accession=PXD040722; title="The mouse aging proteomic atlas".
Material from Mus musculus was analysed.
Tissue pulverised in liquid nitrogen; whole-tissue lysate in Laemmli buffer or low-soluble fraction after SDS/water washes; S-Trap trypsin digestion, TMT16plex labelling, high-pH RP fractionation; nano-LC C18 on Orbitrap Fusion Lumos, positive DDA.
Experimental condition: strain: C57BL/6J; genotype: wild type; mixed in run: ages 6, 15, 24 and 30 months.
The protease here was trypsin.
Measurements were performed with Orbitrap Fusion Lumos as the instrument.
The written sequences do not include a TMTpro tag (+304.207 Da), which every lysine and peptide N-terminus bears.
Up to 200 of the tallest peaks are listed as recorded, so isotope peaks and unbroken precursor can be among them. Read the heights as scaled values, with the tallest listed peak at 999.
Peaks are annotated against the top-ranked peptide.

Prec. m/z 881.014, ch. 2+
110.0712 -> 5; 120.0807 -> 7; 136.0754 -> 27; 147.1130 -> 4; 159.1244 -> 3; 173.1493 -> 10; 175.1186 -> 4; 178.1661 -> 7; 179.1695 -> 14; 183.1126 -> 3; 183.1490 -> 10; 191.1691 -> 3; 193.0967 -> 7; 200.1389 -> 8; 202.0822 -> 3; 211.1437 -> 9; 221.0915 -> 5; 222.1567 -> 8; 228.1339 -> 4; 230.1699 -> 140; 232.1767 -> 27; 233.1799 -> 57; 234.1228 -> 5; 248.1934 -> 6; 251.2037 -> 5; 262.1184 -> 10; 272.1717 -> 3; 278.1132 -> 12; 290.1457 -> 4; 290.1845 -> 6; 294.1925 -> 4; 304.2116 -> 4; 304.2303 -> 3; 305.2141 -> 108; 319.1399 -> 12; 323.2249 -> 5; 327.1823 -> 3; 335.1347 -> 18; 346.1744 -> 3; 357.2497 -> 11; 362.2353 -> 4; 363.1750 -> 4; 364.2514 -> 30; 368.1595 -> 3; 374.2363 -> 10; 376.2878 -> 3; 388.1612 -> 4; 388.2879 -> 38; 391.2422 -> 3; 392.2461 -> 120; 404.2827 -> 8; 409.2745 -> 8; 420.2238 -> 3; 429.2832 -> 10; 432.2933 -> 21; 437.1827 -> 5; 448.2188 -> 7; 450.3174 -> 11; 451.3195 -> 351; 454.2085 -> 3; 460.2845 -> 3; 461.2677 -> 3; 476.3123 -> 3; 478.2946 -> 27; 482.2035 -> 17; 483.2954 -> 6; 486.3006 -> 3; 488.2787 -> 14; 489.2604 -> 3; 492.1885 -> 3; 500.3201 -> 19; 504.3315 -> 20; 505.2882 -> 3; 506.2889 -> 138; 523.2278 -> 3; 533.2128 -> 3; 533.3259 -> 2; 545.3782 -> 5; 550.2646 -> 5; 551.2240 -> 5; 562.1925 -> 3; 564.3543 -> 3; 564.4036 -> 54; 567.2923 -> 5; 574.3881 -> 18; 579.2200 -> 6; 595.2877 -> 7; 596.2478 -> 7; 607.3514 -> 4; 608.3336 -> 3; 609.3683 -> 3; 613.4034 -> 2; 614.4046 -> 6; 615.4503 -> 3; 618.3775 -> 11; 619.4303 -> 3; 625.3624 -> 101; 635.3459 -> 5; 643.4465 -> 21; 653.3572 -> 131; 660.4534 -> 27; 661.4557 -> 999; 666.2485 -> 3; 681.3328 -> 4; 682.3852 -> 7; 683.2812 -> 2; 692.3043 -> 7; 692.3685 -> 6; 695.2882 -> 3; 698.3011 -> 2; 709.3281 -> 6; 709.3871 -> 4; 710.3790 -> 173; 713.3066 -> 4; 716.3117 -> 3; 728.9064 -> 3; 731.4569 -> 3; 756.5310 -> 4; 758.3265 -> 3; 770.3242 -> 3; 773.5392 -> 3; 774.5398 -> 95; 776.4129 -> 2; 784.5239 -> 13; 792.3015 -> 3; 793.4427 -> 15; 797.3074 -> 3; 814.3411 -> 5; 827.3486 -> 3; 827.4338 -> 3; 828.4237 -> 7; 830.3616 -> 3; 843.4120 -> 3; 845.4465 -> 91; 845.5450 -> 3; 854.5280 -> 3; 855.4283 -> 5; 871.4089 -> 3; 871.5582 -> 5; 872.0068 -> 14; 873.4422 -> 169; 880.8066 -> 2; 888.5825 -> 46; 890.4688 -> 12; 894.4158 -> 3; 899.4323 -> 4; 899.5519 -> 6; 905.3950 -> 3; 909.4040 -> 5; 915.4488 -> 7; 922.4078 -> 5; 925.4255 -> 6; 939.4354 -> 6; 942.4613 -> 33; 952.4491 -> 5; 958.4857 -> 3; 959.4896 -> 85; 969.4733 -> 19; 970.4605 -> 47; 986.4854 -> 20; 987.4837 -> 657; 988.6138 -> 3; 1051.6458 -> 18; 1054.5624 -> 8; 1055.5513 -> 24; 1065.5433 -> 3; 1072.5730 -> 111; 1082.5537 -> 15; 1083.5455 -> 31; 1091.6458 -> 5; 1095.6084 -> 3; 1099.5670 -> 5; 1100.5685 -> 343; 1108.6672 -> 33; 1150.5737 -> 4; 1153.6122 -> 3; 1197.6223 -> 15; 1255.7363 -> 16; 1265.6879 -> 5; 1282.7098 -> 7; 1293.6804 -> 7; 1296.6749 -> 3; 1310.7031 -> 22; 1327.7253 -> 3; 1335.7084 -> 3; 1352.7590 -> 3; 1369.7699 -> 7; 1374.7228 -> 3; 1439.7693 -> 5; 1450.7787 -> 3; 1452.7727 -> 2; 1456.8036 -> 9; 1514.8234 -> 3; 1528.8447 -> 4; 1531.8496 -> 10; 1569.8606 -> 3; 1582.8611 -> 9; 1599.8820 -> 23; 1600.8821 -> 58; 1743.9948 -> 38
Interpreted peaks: 451.3195 y1+ +K, 564.4036 y2+ +L, 661.4557 y3+ +P, 774.5398 y4+ +I, 888.5825 y5+ +N, 1051.6458 y6+ +Y, 1108.6672 y7+ +G, 1255.7363 y8+ +F, 1369.7699 y9+ +N, 392.2461 b1+ +S, 506.2889 b2+ +N, 653.3572 b3+ +F, 710.3790 b4+ +G, 873.4422 b5+ +Y, 987.4837 b6+ +N, 1100.5685 b7+ +I, 1197.6223 b8+ +P, 1310.7031 b9+ +L, 643.4465 y3-H2O+, 756.5310 y4-H2O+, 871.5582 y5-NH3+, 1091.6458 y7-NH3+, 1352.7590 y9-NH3+, 488.2787 b2-H2O+, 489.2604 b2-NH3+, 635.3459 b3-H2O+, 692.3685 b4-H2O+, 855.4283 b5-H2O+, 969.4733 b6-H2O+, 970.4605 b6-NH3+, 1082.5537 b7-H2O+, 1083.5455 b7-NH3+, 1293.6804 b9-NH3+, 364.2514 a1+, 478.2946 a2+, 625.3624 a3+, 682.3852 a4+, 845.4465 a5+, 959.4896 a6+, 1072.5730 a7+, 1282.7098 a9+, 872.0068 precursor-H2O++, 183.1490 internal IP-CO, 193.0967 internal GY-CO, 200.1389 internal NI-CO, 211.1437 internal IP, 221.0915 internal GY, 228.1339 internal NI, 234.1228 internal NF-CO, 262.1184 internal NF, 278.1132 internal YN, 319.1399 internal NFG, 335.1347 internal GYN, 368.1595 internal FGY, 448.2188 internal GYNI, 482.2035 internal NFGY, 120.0807 imm(F), 136.0754 imm(Y), 305.2141 tag ion
Peptide candidates:
* SNFGYNIPLK: 0.99
Intensity explained: 79%
Bonds covered: 9 of 9
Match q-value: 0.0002
Protein's organism: Mus musculus
Order not fixed by the main ion series: none